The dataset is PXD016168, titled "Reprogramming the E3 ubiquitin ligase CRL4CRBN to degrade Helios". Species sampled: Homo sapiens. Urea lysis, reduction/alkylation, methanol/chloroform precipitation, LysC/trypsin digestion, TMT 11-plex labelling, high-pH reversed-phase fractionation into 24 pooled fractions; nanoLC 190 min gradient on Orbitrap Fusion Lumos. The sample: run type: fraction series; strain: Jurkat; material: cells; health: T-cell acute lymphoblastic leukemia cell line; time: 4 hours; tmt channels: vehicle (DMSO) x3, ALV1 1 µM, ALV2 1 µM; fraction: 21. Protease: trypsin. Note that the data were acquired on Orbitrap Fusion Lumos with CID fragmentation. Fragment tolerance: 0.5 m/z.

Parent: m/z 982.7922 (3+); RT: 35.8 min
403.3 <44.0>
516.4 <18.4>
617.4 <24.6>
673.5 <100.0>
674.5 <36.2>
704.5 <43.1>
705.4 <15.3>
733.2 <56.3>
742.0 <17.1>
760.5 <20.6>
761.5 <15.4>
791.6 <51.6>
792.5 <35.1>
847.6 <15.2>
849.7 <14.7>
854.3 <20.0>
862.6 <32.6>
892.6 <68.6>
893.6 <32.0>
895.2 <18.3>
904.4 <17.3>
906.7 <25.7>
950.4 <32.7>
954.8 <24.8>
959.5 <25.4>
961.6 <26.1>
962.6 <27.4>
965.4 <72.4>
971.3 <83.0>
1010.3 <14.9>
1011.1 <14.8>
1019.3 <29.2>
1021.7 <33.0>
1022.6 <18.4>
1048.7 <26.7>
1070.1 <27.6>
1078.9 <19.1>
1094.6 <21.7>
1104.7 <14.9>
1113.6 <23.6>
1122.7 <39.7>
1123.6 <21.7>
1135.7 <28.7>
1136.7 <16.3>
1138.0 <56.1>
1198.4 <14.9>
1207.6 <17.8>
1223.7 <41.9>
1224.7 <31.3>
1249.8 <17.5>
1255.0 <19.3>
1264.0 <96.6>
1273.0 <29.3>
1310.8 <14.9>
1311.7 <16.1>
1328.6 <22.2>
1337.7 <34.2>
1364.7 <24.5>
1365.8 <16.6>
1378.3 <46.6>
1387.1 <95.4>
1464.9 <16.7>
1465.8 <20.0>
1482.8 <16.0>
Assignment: [+229.1629]-NETVSSNSSNNTGN[+0.9840]STTETSSTLEVR
P(correct): 0.35
Other candidates: [+229.1629]-NETVSSNSSNN[+0.9840]TGNSTTETSSTLEVR (0.25); [+229.1629]-NETVSSNSSN[+0.9840]NTGNSTTETSSTLEVR (0.15); [+229.1629]-NETVSSN[+0.9840]SSNNTGNSTTETSSTLEVR (0.05); something else (0.20)
From protein: Spermatid perinuclear RNA-binding protein (STRBP, Q96SI9)
Residues: 476-501
Observed mass: 2945.355 Da
Ions assigned under the best match: 403.3 -> y3, 516.4 -> y4, 617.4 -> y5, 673.5 -> b4, 674.5 -> b4 isotope, 704.5 -> y6, 705.4 -> y6 isotope, 742.0 -> y14^2+, 760.5 -> b5, 791.6 -> y7, 847.6 -> b6, 849.7 -> y16^2+, 862.6 -> b15^2+, 892.6 -> y8, 893.6 -> y8 isotope, 906.7 -> y17^2+, 950.4 -> y18^2+, 954.8 -> b17-H2O^2+, 961.6 -> b7, 1021.7 -> y9, 1022.6 -> y9 isotope, 1048.7 -> b8, 1078.9 -> b19^2+, 1104.7 -> y10-H2O, 1122.7 -> y10, 1123.6 -> y10 isotope, 1135.7 -> b9, 1136.7 -> b9 isotope, 1138.0 -> y22^2+, 1223.7 -> y11, 1224.7 -> y11 isotope, 1249.8 -> b10, 1273.0 -> b23^2+, 1310.8 -> y12, 1464.9 -> b12, 1465.8 -> y14-NH3, 1482.8 -> y14